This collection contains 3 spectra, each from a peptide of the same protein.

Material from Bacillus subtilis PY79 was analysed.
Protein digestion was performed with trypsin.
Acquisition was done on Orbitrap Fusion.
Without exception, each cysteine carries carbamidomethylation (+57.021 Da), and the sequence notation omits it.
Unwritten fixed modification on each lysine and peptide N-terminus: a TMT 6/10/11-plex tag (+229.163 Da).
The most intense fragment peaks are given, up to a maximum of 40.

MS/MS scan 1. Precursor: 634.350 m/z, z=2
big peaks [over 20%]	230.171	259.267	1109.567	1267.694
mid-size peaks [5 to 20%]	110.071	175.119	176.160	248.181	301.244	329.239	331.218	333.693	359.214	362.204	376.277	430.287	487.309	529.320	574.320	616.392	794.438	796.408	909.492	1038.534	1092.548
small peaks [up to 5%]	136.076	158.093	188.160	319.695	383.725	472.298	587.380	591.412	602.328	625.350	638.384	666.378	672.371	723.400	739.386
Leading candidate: EIGHGALGER
Reliability: 0.99
Not ruled out: -
Explained peaks: immonium H = 110.071; y1-NH3 = 158.093; y1 = 175.119; whole tag = 230.171; a1 = 331.218; b1 = 359.214; b5(2+) = 362.204; b2 = 472.298; b3 = 529.320; y6 = 602.328; precursor-H2O(2+) = 625.350; a4 = 638.384; b4 = 666.378; b5 = 723.400; y7 = 739.386; b6 = 794.438; y8 = 796.408; y9 = 909.492; precursor = 1267.694

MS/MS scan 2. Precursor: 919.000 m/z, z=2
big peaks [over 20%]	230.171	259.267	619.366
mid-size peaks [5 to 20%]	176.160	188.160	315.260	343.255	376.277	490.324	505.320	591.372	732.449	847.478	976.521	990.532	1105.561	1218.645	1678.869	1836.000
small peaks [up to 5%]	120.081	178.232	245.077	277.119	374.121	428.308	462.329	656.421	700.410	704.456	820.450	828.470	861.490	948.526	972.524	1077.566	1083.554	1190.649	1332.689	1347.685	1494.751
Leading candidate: LFEIDEELNEK
Reliability: 0.99
Not ruled out: -
Explained peaks: immonium F = 120.081; whole tag = 230.171; internal DE = 245.077; internal FE = 277.119; a1 = 315.260; b1 = 343.255; internal DEE = 374.121; y1 = 376.277; a2 = 462.329; b2 = 490.324; y2 = 505.320; a3 = 591.372; b3 = 619.366; a4 = 704.456; b4 = 732.449; b5 = 847.478; y5 = 861.490; a6 = 948.526; y6-H2O = 972.524; b6 = 976.521; y6 = 990.532; a7 = 1077.566; b7 = 1105.561; a8 = 1190.649; b8 = 1218.645; b9 = 1332.689; y9 = 1347.685; y10 = 1494.751

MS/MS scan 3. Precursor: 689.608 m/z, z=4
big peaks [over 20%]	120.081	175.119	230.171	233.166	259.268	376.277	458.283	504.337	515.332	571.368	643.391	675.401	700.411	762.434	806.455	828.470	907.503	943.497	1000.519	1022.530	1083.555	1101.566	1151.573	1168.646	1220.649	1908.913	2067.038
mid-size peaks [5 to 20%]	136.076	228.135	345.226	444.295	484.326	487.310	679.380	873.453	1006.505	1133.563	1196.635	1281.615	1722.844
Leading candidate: IDIEQDGTIFISSTDESGNQK
Reliability: 0.99
Not ruled out: -
Explained peaks: immonium F = 120.081; whole tag = 230.171; y1 = 376.277; b2 = 458.283; y2-NH3 = 487.310; y2 = 504.337; b3 = 571.368; y4 = 675.401; b4 = 700.411; y5 = 762.434; b5 = 828.470; b6 = 943.497; b7 = 1000.519; y7 = 1006.505; b8-H2O = 1083.555; b8 = 1101.566; b9-H2O = 1196.635; y10 = 1281.615

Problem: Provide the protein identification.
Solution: Polyribonucleotide nucleotidyltransferase (pnp, P50849).

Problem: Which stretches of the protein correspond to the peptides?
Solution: LFEIDEELNEK (235-245), EIGHGALGER (401-410), IDIEQDGTIFISSTDESGNQK (588-608).

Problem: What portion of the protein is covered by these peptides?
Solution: 6%, that is 42 of 705 residues.